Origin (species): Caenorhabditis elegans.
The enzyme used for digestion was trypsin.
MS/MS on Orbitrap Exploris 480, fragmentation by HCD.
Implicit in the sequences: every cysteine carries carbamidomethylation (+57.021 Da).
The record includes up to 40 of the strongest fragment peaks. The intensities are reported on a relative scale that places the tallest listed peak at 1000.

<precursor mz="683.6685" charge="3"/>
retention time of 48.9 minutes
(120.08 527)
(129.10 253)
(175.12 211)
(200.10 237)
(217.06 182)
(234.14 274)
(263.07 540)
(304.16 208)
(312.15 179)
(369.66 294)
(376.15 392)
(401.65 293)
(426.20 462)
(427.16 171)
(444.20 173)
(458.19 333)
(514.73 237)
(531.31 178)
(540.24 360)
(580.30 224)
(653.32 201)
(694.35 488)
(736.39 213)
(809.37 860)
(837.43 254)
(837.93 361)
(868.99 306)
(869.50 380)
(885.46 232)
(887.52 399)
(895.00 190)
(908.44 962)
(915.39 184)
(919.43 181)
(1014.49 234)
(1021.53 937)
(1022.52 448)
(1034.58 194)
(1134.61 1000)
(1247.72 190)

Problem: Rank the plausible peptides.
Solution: M[+15.9949]DISDSHILIVDNYLER, 99%

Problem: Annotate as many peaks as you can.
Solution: 175.12 y1; 304.16 y2; 580.30 y4; 694.35 y5; 809.37 y6; 908.44 y7; 1021.53 y8; 1134.61 y9; 736.39 y12²⁺; 837.43 y14²⁺; 263.07 b2; 376.15 b3; 401.65 b7²⁺; 915.39 b8; 458.19 b8²⁺; 514.73 b9²⁺; 885.46 y15-NH3²⁺; 312.15 b3-CH4SO; 427.16 internal SDSH; 837.93 y14²⁺ 13C